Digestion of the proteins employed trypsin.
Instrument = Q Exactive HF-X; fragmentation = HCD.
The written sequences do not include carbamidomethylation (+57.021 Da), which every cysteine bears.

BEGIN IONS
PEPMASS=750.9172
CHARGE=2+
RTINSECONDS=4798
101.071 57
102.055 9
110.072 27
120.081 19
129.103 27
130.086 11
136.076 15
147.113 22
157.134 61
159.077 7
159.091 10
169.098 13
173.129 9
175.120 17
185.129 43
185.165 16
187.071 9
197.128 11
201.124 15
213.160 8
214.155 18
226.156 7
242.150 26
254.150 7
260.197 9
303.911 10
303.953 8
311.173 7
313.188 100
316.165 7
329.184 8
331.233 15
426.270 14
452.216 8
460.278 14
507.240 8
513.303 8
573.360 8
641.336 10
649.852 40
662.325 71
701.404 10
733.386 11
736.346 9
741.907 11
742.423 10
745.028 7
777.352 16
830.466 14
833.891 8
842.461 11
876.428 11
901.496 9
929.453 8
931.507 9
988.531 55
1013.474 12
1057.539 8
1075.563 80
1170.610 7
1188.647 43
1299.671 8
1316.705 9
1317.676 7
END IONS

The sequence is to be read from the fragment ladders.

From precursor m/z 750.9172 and charge 2+, the neutral mass comes to 1499.820 Da.

y series, reading in from the C-terminus, initial value water plus a proton (19.018):
y1 147.113: +128.095 = K
y2 260.197: +113.084 = L/I
y3 331.233: +71.036 = A
y4 460.278: +129.045 = E
y5 573.360: +113.082 = L/I
y7 830.466: +257.106 = a gap, perhaps A + W, or E + Q
y8 931.507: +101.041 = T
y9 988.531: +57.024 = G
y10 1075.563: +87.032 = S
y11 1188.647: +113.084 = L/I
y12 1316.705: +128.058 = Q
From the end of the y ladder to the whole peptide (MH+): 184.12 = a gap, perhaps A + L/I

b ladder as read from the N-terminus, with a proton (1.007) as the base:
b2 185.129: +184.122 = a gap, perhaps A + L/I
b3 313.188: +128.059 = Q
b4 426.270: +113.082 = L/I
b5 513.303: +87.033 = S
b(n) 1170.610: +657.307 = a gap of unknown composition
Beyond the last b ion, up to the whole peptide (MH+, less water): 312.21 = a mass that would fit R + R

These singly charged ions give only part of the sequence: [184.122]QLSGT[257.106]LEALK. L is written for L/I.

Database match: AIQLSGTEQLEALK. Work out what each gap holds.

184.122 = AI (calculated 184.121)
257.106 = EQ (calculated 257.101)
Total: 1499.820 Da calculated, 1499.820 Da from the precursor.

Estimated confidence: very high, 99%
Annotated peaks: 101.071 imm Q | 102.055 imm E | 129.103 y(1)-H2O | 130.086 y(1)-NH3 | 147.113 y(1) | 157.134 a(2) | 159.077 int. GT | 173.129 int. LS-CO | 185.129 b(2) | 201.124 int. LS | 214.155 int. IQ-CO | 242.150 int. IQ | 260.197 y(2) | 311.173 int. QLS-H2O | 313.188 b(3) | 329.184 int. QLS | 331.233 y(3) | 426.270 b(4) | 460.278 y(4) | 513.303 b(5) | 573.360 y(5) | 649.852 y(12)-H2O++ | 741.907 precursor-H2O++ | 830.466 y(7) | 931.507 y(8) | 988.531 y(9) | 1075.563 y(10) | 1170.610 b(11) | 1188.647 y(11) | 1299.671 y(12)-NH3 | 1316.705 y(12)